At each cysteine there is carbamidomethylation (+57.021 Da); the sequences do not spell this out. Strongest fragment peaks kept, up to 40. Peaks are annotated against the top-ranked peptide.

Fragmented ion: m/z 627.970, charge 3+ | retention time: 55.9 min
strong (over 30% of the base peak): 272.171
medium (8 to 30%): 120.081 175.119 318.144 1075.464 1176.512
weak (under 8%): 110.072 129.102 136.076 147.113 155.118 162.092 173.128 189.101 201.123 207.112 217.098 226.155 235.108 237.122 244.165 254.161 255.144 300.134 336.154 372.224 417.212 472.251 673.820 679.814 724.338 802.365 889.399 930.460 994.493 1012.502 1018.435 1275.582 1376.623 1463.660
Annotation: {"175.119": "y1", "272.171": "y2", "673.820": "y13²⁺", "724.338": "y14²⁺", "235.108": "b2", "336.154": "b3", "254.161": "y2-H2O", "255.144": "y2-NH3", "217.098": "b2-H2O", "318.144": "b3-H2O", "417.212": "b4-H2O", "207.112": "a2", "173.128": "int TV-CO", "201.123": "int TV", "472.251": "int DTVR", "120.081": "imm. F"}
Match: FSTVTGESGSADTVRDPR
P(correct): 90%
Modifications: none
Formula: C77H124N24O31
Calculated mass: 1880.8864 Da
Intensity explained: 63%
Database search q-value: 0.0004
Residues the ladder does not order: F1-S2, G6-D16

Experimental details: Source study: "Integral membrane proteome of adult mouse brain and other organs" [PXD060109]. The analysed material came from Mus musculus. Sample details: genotype: wild type; material: bladder; extract: integral membrane fraction (carbonate-extracted); time: adult. Digestion of the proteins employed trypsin.